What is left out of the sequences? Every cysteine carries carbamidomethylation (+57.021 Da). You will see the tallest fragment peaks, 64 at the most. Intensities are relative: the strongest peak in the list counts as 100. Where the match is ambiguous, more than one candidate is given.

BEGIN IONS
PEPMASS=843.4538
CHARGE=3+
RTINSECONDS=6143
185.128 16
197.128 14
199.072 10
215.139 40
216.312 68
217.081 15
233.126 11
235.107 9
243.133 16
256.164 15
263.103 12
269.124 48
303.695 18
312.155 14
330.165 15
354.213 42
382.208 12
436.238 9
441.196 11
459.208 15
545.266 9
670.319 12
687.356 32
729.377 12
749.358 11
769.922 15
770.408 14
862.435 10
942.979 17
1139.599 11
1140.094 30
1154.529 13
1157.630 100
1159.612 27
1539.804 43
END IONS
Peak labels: y_6 at 749.358, y_7 at 862.435, y_10 at 1157.630, y_14^2 at 769.922, b_2 at 243.133, b_3 at 330.165, b_4 at 459.208, b_3-H2O at 312.155, b_4-H2O at 441.196, a_2 at 215.139, int. LAA at 256.164, int. PGN at 269.124, int. PGNI at 382.208
Ranking:
1. EISEILAAYPGNIPVVLHYSNTK (0.90)
Chemical formula: C116H182N28O35
Theoretical neutral mass: 2527.3322 Da
Cleavages seen: 7 of 22
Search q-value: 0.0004
Precursor neutral mass: 2527.340 Da

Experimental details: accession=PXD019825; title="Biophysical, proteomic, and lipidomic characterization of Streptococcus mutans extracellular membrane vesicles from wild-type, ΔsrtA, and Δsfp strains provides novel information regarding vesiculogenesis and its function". Sample source (organism): Streptococcus mutans serotype C. Recorded for this sample: material: cytoplasmic membrane; medium: Terleckyj defined medium; genotype: srtA deletion. Digestion enzyme: trypsin. Spectra from Q Exactive HF.